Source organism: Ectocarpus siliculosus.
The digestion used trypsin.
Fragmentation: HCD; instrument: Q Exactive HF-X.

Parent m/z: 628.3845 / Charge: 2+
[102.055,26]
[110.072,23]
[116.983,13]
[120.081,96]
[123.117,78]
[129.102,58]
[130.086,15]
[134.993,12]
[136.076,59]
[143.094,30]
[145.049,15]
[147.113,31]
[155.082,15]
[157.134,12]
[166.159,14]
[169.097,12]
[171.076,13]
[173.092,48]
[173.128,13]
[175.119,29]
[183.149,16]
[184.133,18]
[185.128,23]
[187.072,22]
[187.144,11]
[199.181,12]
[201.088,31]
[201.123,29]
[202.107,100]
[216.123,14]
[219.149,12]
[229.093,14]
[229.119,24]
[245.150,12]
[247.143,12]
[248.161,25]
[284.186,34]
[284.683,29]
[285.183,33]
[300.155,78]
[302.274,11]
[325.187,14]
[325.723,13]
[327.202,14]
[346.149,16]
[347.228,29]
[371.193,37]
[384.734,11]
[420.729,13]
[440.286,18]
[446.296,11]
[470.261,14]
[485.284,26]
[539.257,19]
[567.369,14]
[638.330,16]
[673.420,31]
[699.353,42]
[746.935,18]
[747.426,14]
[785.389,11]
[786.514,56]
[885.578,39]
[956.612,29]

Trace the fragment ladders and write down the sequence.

Charge 2+ and m/z 628.3845 put the neutral mass of the precursor at 1254.754 Da.

Series: y; read from: C-terminus; start: water plus a proton (19.018):
y1 147.113: +128.095 = K
y2 248.161: +101.048 = T
y3 347.228: +99.067 = V
y4 446.296: +99.068 = V
y6 673.420: +227.124 = tentatively A + R, or L/I + N, or Q + V, order unknown
y7 786.514: +113.094 = L/I
y8 885.578: +99.064 = V
y9 956.612: +71.034 = A
Step from the final y ion to the whole peptide (MH+): 299.15 = tentatively L/I + W, order unknown

From a start of one proton (1.007), the b ions read from the N-terminal end:
b ion 187.072: +186.065 = tentatively W, or A + D, or E + G, order unknown
b ion 300.155: +113.083 = L/I
b ion 371.193: +71.038 = A
b ion 470.261: +99.068 = V

From these steps alone: {186.065}LAVL{227.124}VVTK. Leu and Ile weigh the same, so both are written L.

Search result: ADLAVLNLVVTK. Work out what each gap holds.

186.065 = AD (calculated 186.064)
227.124 = NL (calculated 227.127)
Calculated mass 1254.755 Da; observed 1254.754 Da.

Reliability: very high
Fragment assignments: 300.155 [b3] | 129.102 [y1-H2O] | 786.514 [y7] | 885.578 [y8] | 371.193 [b4] | 673.420 [y6] | 147.113 [y1] | 347.228 [y3] | 956.612 [y9] | 248.161 [y2] | 187.072 [b2] | 440.286 [internal-VLNL] | 130.086 [y1-NH3] | 327.202 [internal-VLN] | 470.261 [b5] | 446.296 [y4]